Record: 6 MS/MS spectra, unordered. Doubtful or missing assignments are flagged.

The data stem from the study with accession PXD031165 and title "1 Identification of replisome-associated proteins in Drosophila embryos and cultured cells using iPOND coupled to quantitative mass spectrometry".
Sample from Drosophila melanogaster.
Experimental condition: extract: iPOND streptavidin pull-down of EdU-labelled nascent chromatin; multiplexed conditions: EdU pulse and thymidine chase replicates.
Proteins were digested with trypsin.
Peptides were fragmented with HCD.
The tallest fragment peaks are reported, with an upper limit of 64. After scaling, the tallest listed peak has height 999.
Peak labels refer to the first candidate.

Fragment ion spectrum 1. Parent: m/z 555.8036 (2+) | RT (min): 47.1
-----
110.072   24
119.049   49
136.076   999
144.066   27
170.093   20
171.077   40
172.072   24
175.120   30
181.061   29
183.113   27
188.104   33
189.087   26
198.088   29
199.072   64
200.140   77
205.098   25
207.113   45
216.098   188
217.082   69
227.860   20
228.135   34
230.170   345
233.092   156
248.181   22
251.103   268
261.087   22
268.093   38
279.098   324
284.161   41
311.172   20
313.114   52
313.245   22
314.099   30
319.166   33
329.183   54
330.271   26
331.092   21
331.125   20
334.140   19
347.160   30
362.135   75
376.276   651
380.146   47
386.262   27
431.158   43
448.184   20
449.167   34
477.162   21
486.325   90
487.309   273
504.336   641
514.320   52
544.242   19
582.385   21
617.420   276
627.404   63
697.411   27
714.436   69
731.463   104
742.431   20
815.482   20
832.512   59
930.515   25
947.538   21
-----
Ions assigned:
376.276 y1 +K(+229.16)
504.336 y2 +Q
617.420 y3 +L
731.463 y4 +N
832.512 y5 +T
947.538 y6 +D
279.098 b2 +YD
380.146 b3 +T
486.325 y2-H2O
487.309 y2-NH3
714.436 y4-NH3
815.482 y5-NH3
930.515 y6-NH3
261.087 b2-H2O
362.135 b3-H2O
477.162 b4-NH3
251.103 a2
188.104 int(TN-CO)
189.087 int(DT-CO)
198.088 int(TN-H2O)
199.072 int(DT-H2O)
200.140 int(NL-CO)
216.098 int(TN)
217.082 int(DT)
228.135 int(NL)
311.172 int(TNL-H2O)
313.114 int(DTN-H2O)
329.183 int(TNL)
331.125 int(DTN)
136.076 Imm-Y
230.170 cleaved tag
Candidates:
- YDTNLQK(+229.16), 99%
Calculated mass: 1109.5920 Da
Error: +0.6 ppm
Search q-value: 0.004

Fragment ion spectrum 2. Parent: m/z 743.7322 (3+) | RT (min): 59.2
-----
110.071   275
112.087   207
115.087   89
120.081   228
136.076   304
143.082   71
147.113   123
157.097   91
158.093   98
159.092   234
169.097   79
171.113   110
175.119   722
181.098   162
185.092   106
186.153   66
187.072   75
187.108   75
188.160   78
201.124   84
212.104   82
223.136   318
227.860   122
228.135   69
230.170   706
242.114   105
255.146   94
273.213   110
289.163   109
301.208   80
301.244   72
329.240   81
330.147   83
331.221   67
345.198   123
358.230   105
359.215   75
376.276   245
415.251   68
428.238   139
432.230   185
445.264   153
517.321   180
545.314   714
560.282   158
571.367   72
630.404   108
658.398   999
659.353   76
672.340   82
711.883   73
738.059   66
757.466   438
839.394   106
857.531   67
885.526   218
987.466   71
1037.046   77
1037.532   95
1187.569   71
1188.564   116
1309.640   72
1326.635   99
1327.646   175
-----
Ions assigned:
175.119 y1 +R
331.221 y2 +R
445.264 y3 +N
223.136 y3 2+
672.340 y12 2+
345.198 b1 +(+229.16)-D
432.230 b2 +S
545.314 b3 +L
658.398 b4 +I
757.466 b5 +V
885.526 b6 +Q
158.093 y1-NH3
428.238 y3-NH3
1326.635 y12-NH3
517.321 a3
630.404 a4
857.531 a6
115.087 int(AA-CO)
143.082 int(AA)
201.124 int(SL)
228.135 int(VQ)
112.087 Imm-R-NH3
230.170 cleaved tag
1327.646 y12-NH3 isotope
Candidates:
- (+229.16)-DSLIVQPTAANSELDNRR picked at isotope +1, 99%
Calculated mass: 2227.1760 Da
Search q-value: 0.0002

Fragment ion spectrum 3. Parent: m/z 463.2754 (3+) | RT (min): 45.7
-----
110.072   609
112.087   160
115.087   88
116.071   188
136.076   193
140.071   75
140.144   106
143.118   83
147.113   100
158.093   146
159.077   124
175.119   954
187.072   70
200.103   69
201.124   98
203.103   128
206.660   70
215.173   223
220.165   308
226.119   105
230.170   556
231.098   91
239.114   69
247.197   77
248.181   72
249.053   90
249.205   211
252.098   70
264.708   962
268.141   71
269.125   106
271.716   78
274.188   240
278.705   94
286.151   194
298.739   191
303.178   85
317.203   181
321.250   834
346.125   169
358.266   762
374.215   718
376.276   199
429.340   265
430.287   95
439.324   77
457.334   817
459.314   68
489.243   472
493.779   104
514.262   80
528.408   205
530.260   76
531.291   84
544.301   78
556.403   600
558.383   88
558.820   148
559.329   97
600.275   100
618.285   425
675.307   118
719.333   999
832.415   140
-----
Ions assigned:
175.119 y1 +R
303.178 y2 +Q
374.215 y3 +A
489.243 y4 +D
618.285 y5 +E
719.333 y6 +T
832.415 y7 +I
457.334 b2 +K(+229.16)V
556.403 b3 +V
278.705 b3 2+
158.093 y1-NH3
286.151 y2-NH3
600.275 y5-H2O
439.324 b2-H2O
220.165 b2-H2O 2+
429.340 a2
528.408 a3
159.077 int(DA-CO)
187.072 int(DA)
200.103 int(AQ)
203.103 int(TE-CO)
231.098 int(TE)
346.125 int(TED)
112.087 Imm-R-NH3
230.170 cleaved tag
Candidates:
- K(+229.16)VVITEDAQR, 65%
- (+229.16)-KVVITEDAQR, 35%
Localization is not certain.

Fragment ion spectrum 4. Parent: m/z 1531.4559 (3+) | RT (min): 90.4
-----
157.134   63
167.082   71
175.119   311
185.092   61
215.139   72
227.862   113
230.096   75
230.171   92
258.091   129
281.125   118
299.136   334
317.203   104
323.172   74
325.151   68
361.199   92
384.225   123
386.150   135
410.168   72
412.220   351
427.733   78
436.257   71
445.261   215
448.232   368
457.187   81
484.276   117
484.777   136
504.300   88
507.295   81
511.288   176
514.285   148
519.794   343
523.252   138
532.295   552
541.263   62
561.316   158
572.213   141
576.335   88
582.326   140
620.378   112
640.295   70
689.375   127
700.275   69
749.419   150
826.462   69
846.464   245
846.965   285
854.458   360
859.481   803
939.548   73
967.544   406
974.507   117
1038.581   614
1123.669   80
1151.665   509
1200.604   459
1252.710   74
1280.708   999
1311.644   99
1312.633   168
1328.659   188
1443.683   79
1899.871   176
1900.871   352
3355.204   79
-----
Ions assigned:
175.119 y1 +R
361.199 y2 +W
448.232 y3 +S
561.316 y4 +I
689.375 y5 +Q
859.481 y7 +GL
974.507 y8 +D
1200.604 y10 +PE
1328.659 y11 +Q
1443.683 y12 +D
1899.871 y16
317.203 b1 +(+229.16)-S
445.261 b2 +Q
532.295 b3 +S
854.458 b6 +PPQ
967.544 b7 +L
1038.581 b8 +A
1151.665 b9 +I
1280.708 b10 +E
1311.644 y11-NH3
514.285 b3-H2O
504.300 a3
826.462 a6
939.548 a7
1123.669 a9
1252.710 a10
167.082 int(SP-H2O)
185.092 int(SP)
215.139 int(IT)
230.096 int(PC(+57.02)-CO)
258.091 int(PC(+57.02))
281.125 int(PSN-H2O)
299.136 int(PSN)
323.172 int(PPQ)
386.150 int(PC(+57.02)Q)
412.220 int(PSNL)
436.257 int(PPQL)
457.187 int(PC(+57.02)QA)
507.295 int(PPQLA)
511.288 int(PSNLV)
572.213 int(PC(+57.02)QAD)
582.326 int(PSNLVA)
620.378 int(PPQLAI)
640.295 int(PEDGLQ)
700.275 int(PC(+57.02)QADQ)
230.171 cleaved tag
1900.871 y16 isotope
Candidates:
- (+229.16)-SQSPPQLAIEPSNLVAITGTTIELPC(+57.02)QADQPEDGLQISWR picked at isotope +3, 90%
Calculated mass: 4588.3322 Da
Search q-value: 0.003

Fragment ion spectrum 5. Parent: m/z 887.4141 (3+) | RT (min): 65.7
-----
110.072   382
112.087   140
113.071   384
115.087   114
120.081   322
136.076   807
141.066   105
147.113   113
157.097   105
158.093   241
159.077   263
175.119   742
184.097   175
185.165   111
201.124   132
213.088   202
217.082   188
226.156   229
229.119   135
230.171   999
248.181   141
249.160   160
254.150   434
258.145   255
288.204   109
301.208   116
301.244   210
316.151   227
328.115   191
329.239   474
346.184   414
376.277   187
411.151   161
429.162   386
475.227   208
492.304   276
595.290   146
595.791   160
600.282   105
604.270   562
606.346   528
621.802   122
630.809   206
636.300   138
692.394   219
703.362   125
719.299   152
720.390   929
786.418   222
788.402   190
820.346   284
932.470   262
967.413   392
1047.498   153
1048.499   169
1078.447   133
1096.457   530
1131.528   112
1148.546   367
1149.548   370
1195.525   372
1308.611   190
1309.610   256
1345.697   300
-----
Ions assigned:
175.119 y1 +R
346.184 y4 +GGG
475.227 y5 +E
604.270 y6 +E
719.299 y7 +D
820.346 y8 +T
967.413 y9 +F
1096.457 y10 +E
1195.525 y11 +V
1308.611 y12 +L
329.239 b1 +(+229.16)-V
492.304 b2 +Y
606.346 b3 +N
720.390 b4 +N
932.470 b6 +PD
1047.498 b7 +D
158.093 y1-NH3
1078.447 y10-H2O
703.362 b4-NH3
301.244 a1
692.394 a4
141.066 int(SA-H2O)
159.077 int(SA)
201.124 int(VE-CO)
213.088 int(PD)
217.082 int(TD)
229.119 int(VE)
328.115 int(PDD)
112.087 Imm-R-NH3
120.081 Imm-F
136.076 Imm-Y
230.171 cleaved tag
1048.499 b7 isotope
1309.610 y12 isotope
Candidates:
- (+229.16)-VYNNPDDM(+15.99)SALVEFTDEEGGGR, 90%
Calculated mass: 2659.1911 Da
Error: +11.0 ppm
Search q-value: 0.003

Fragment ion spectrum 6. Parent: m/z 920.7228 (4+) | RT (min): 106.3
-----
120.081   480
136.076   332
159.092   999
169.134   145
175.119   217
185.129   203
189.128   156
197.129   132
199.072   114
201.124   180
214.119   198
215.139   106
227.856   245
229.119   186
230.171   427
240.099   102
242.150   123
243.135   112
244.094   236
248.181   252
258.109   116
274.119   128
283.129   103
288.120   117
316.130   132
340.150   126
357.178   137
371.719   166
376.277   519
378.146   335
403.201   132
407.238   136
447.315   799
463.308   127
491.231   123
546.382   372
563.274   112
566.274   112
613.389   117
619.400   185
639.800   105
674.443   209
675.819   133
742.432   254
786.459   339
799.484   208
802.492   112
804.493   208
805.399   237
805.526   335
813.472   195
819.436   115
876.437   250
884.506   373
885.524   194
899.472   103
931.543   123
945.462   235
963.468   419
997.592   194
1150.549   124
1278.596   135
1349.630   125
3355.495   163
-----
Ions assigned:
376.277 y1 +K(+229.16)
447.315 y2 +A
546.382 y3 +V
674.443 y4 +Q
931.543 y6 +EQ
563.274 b3 +(+229.16)-GEM(+15.99)
805.399 b5 +LE
876.437 b6 +A
963.468 b7 +S
1278.596 b9 +WE
1349.630 b10 +A
899.472 b7-CH4SO
945.462 b7-H2O
288.120 int(EAS)
159.092 Imm-W
230.171 cleaved tag
Candidates:
- (+229.16)-GEM(+15.99)LEASWEAIATDLVNVSDQELEQQVAK(+229.16) picked at isotope +2, 90%
Calculated mass: 3676.8548 Da
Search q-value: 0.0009